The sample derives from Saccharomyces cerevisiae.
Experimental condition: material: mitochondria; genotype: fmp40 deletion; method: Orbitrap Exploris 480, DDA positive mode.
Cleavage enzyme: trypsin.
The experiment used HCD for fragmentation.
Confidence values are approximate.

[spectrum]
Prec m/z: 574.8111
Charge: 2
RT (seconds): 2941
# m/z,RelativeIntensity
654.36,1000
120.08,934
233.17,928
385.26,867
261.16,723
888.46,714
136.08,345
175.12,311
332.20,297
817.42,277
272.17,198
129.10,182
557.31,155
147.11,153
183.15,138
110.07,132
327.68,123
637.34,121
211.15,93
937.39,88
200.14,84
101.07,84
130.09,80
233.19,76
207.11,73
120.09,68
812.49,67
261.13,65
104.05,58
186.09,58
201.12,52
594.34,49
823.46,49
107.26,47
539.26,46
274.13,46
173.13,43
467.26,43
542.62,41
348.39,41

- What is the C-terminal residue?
  Arginine, i.e. R.

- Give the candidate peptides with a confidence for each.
  FIAYPGDPLR [very high, 99%]

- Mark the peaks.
  - 175.12: y(1)
- 385.26: y(3)
- 654.36: y(6)
- 327.68: y(6)++
- 817.42: y(7)
- 888.46: y(8)
- 261.16: b(2)
- 332.20: b(3)
- 637.34: y(6)-NH3
- 233.17: a(2)
- 183.15: internal PL-CO
- 211.15: internal PL
- 261.13: internal YP
- 120.08: immonium F
- 136.08: immonium Y